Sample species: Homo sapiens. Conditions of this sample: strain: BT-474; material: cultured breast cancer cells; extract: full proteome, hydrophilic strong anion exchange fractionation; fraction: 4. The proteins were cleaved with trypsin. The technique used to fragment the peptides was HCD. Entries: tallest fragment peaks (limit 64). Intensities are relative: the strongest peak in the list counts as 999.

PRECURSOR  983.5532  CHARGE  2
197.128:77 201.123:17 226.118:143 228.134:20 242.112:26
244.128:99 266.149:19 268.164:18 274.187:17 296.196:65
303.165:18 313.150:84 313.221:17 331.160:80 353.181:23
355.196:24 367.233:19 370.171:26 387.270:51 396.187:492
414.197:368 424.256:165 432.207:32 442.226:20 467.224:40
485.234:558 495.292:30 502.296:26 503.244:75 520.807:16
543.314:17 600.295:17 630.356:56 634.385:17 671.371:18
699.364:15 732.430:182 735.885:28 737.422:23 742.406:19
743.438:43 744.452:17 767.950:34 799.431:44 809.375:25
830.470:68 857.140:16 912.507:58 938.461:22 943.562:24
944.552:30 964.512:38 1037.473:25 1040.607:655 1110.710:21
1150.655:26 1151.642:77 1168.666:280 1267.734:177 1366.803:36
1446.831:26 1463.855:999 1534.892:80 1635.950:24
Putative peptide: (carb)-SLSTAPVVQPLSIQDLVR
Probability: 99%
Lower-ranked matches: none close
Calculated monoisotopic mass: 1965.0895 Da
Measured neutral mass: 1965.092 Da
Order taken from the database: S1-L2, V17-R18
Identified fragments:
- int. PV, 197.128
- int. LS, 201.123
- b(2)-18, 226.118
- int. VQ, 228.134
- b(2), 244.128
- int. APV, 268.164
- y(2), 274.187
- int. PVV, 296.196
- a(3), 303.165
- b(3)-18, 313.150
- b(3), 331.160
- int. APVV, 367.233
- y(3), 387.270
- b(4)-18, 414.197
- int. PVVQ, 424.256
- b(4), 432.207
- b(5)-18, 485.234
- y(4), 502.296
- b(5), 503.244
- y(9)^2, 520.807
- b(6), 600.295
- y(5), 630.356
- a(7), 671.371
- b(7), 699.364
- y(13)^2, 732.430
- y(6), 743.438
- y(14)^2, 767.950
- y(7), 830.470
- y(8), 943.562
- y(9), 1040.607
- y(10)-18, 1150.655
- y(10)-17, 1151.642
- y(10), 1168.666
- y(11), 1267.734
- y(12), 1366.803
- y(13)-17, 1446.831
- y(13), 1463.855
- y(14), 1534.892
- y(15), 1635.950